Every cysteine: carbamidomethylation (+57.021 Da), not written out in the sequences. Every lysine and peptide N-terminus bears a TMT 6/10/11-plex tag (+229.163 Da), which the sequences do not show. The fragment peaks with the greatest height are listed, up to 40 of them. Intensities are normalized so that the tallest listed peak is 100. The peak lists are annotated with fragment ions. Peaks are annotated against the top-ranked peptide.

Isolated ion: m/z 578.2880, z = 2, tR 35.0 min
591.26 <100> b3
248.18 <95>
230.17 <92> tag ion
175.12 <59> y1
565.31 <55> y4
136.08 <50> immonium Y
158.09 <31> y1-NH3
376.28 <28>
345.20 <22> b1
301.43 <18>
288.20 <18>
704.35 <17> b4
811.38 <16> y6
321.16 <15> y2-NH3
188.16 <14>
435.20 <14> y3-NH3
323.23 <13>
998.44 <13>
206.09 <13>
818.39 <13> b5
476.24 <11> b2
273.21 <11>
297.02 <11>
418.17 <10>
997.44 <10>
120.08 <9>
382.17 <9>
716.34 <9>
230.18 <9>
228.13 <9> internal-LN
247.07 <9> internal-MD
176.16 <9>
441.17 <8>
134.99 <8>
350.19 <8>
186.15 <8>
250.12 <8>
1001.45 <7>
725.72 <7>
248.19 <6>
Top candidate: DMDLNYR
Match confidence: 0.99
Modified residues: only the fixed ones
Monoisotopic mass: 1154.5593 Da
Mass error: +1.9 ppm
Matched intensity: 59%
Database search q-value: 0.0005
Neutral mass: 1154.561 Da

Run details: Sample source (organism): Mus musculus. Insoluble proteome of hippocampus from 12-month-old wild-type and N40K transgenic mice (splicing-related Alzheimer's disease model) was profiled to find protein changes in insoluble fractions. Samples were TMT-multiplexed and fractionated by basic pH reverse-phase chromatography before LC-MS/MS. Recorded for this sample: run type: fraction series; material: hippocampus; time: 12 months of age; extract: RIPA-insoluble fraction (8 M urea, 2% SDS); tmt mix: wild type and N40K transgenic; fraction: 29. The digesting enzyme was trypsin. Tandem mass spectra were obtained on Q Exactive HF by means of HCD fragmentation.